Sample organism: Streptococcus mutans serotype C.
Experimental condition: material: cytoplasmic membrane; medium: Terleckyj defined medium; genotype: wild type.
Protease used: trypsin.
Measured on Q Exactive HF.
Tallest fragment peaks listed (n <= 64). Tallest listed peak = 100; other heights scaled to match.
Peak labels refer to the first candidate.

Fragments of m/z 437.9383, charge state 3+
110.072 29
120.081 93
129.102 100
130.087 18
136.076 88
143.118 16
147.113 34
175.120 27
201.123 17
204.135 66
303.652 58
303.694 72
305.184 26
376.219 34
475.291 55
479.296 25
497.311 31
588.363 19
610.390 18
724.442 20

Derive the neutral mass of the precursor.
M = (m/z − 1.00728) × 3 = 1310.793 Da.

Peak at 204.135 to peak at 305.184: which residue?
The match is threonine (T): gap 101.049, residue mass 101.048.

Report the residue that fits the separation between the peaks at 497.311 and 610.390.
The separation is 113.079, consistent with leucine or isoleucine (L/I) at residue mass 113.084.

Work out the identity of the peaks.
147.113 (y1 +K), 204.135 (y2 +G), 305.184 (y3 +T), 376.219 (y4 +A), 475.291 (y5 +V), 588.363 (y6 +I), 497.311 (b5), 610.390 (b6 +I), 724.442 (b7 +N), 129.102 (y1-H2O), 130.087 (y1-NH3), 479.296 (b5-H2O)

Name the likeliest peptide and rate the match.
KGIPTINIVATGK (0.99)

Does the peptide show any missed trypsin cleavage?
Missed cleavages: 1; C-terminal to K1.

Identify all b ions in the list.
b5, b6 and b7.